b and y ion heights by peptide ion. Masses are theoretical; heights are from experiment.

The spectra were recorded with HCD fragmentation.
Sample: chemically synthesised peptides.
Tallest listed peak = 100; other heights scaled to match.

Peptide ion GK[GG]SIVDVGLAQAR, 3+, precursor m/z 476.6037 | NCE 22
175.119 [2] (y1)
223.130 [6] (y4²⁺)
246.156 [7] (y2)
279.672 [10] (y5²⁺)
300.167 [4] (b2)
308.182 [10] (y6²⁺)
357.716 [8] (y7²⁺)
374.215 [27] (y3)
387.199 [2] (b3)
407.227 [7] (b7²⁺)
435.738 [8] (b8²⁺)
445.252 [94] (y4)
464.764 [1] (y9²⁺)
492.280 [5] (b9²⁺)
500.283 [10] (b4)
527.798 [1] (b10²⁺)
558.336 [27] (y5)
599.351 [12] (b5)
615.357 [100] (y6)
714.378 [56] (b6)
813.446 [12] (b7)
829.453 [9] (y8)
870.468 [34] (b8)
983.552 [3] (b9)

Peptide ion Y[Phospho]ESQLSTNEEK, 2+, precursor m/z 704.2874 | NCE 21
147.113 [7] (y1)
276.155 [10] (y2)
373.080 [63] (b2)
405.198 [5] (y3)
460.112 [10] (b3)
518.251 [12] (y9²⁺)
519.241 [10] (y4)
582.773 [2] (y10²⁺)
588.170 [20] (b4)
620.289 [21] (y5)
701.254 [57] (b5)
707.321 [100] (y6)
788.286 [7] (b6)
820.405 [47] (y7)
948.463 [16] (y8)
1003.377 [2] (b8)
1035.495 [66] (y9)
1132.419 [6] (b9)
1261.462 [5] (b10)

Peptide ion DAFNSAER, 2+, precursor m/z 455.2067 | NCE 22
175.119 [5] (y1)
187.071 [40] (b2)
288.640 [1] (y5²⁺)
304.162 [5] (y2)
334.140 [15] (b3)
362.175 [57] (y6²⁺)
375.199 [15] (y3)
397.693 [4] (y7²⁺)
448.183 [5] (b4)
462.231 [48] (y4)
535.215 [3] (b5)
576.274 [100] (y5)
723.342 [78] (y6)

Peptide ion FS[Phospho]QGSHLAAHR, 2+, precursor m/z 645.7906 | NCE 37
175.119 [78] (y1)
312.178 [29] (y2)
352.701 [19] (y6²⁺)
383.215 [44] (y3)
396.217 [11] (y7²⁺)
424.728 [18] (y8²⁺)
454.252 [100] (y4)
567.336 [74] (y5)
704.395 [50] (y6)
791.427 [22] (y7)
848.449 [55] (y8)
976.507 [5] (y9)

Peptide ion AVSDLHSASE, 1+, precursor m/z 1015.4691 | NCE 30
373.172 [39] (b4)
530.221 [100] (y5)
623.315 [100] (b6)
643.305 [42] (y6)
710.347 [79] (b7)
781.384 [55] (b8)
845.364 [24] (y8)
868.416 [33] (b9)

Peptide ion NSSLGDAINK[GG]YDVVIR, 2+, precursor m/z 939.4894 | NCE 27
175.119 [21] (y1)
202.082 [40] (b2)
288.203 [20] (y2)
289.114 [17] (b3)
387.271 [34] (y3)
402.198 [4] (b4)
459.220 [4] (b5)
486.340 [26] (y4)
560.809 [3] (y8²⁺)
574.247 [12] (b6)
601.367 [25] (y5)
617.351 [3] (y9²⁺)
645.284 [14] (b7)
652.870 [6] (y10²⁺)
710.383 [4] (y11²⁺)
738.894 [18] (y12²⁺)
758.368 [9] (b8)
764.430 [50] (y6)
795.436 [22] (y13²⁺)
838.952 [24] (y14²⁺)
872.411 [4] (b9)
882.468 [29] (y15²⁺)
1006.568 [27] (y7)
1114.549 [10] (b10)
1120.611 [100] (y8)
1233.695 [41] (y9)
1277.612 [4] (b11)
1304.732 [35] (y10)
1392.639 [6] (b12)
1419.759 [19] (y11)
1476.781 [63] (y12)
1491.707 [3] (b13)
1589.865 [12] (y13)
1676.897 [4] (y14)

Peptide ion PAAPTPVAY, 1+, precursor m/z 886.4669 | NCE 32
169.097 [21] (b2)
182.081 [1] (y1)
240.134 [58] (b3)
253.118 [10] (y2)
337.187 [16] (b4)
352.187 [2] (y3)
438.235 [41] (b5)
449.239 [100] (y4)
535.287 [5] (b6)
550.287 [9] (y5)
634.356 [24] (b7)
647.340 [41] (y6)
705.393 [15] (b8)
718.377 [18] (y7)

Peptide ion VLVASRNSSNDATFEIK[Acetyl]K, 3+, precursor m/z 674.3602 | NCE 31
147.113 [5] (y1)
213.160 [40] (b2)
312.228 [5] (b3)
317.218 [21] (y2)
353.710 [1] (y5²⁺)
430.302 [9] (y3)
559.345 [8] (y4)
572.291 [2] (b11²⁺)
706.413 [15] (y5)
776.392 [2] (y13²⁺)
807.461 [15] (y6)
819.908 [14] (y14²⁺)
855.426 [46] (y15²⁺)
878.498 [9] (y7)
904.961 [100] (y16²⁺)
914.505 [2] (b9)
961.503 [17] (y17²⁺)
993.525 [4] (y8)
1028.548 [2] (b10)
1107.568 [2] (y9)
1143.575 [3] (b11)
1214.612 [2] (b12)

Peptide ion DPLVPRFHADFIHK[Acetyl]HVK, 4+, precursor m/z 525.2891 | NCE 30
147.113 [13] (y1)
213.087 [17] (b2)
246.181 [7] (y2)
326.171 [28] (b3)
345.706 [8] (y5²⁺)
383.240 [3] (y3)
402.248 [3] (y6²⁺)
425.239 [6] (b4)
475.782 [12] (y7²⁺)
517.283 [7] (b9²⁺)
526.288 [1] (y12³⁺)
533.296 [2] (y8²⁺)
553.346 [7] (y4)
558.639 [100] (y13³⁺)
568.814 [6] (y9²⁺)
591.662 [63] (y14³⁺)
618.325 [1] (b15³⁺)
629.356 [68] (y15³⁺)
637.344 [1] (y10²⁺)
661.707 [5] (y16³⁺)
690.405 [16] (y5)
710.878 [1] (y11²⁺)
773.402 [4] (b13²⁺)
803.489 [2] (y6)
837.455 [22] (y13²⁺)
886.989 [1] (y14²⁺)
950.557 [2] (y7)
1065.584 [1] (y8)